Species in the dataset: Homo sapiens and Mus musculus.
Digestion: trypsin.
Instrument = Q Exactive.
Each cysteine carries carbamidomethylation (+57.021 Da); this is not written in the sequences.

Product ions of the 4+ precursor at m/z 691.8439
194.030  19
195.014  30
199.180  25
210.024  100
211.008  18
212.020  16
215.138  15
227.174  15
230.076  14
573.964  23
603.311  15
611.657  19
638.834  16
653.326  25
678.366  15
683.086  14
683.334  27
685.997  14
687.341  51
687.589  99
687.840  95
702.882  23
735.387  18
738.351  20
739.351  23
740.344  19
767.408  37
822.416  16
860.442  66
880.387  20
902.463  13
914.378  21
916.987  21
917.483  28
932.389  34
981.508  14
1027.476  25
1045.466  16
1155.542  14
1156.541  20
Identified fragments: 603.311 is y5, 902.463 is y8 +GNK, 638.834 is y11^2 +LNF, 702.882 is y12^2 +K, 767.408 is y13^2 +E, 860.442 is y14^2 +W, 573.964 is y14^3, 916.987 is y15^2 +I, 611.657 is y15^3, 981.508 is y16^2 +E, 932.389 is b9, 1045.466 is b10 +I, 914.378 is b9-H2O, 1027.476 is b10-H2O, 687.341 is parent-H2O^4, 687.589 is parent-NH3^4, 687.840 is parent-NH3^4 isotope, 917.483 is y15^2 isotope
Candidate sequences:
- EGDKSQSAEIWEKLNFGNKDQNVK | 90%
Modified residues: none; Theoretical neutral mass: 2763.3464 Da; Precursor mass error: +0.0 ppm; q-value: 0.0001; Order not fixed by the main ion series: E1-A8, L14-F16, G17-K19, D20-K24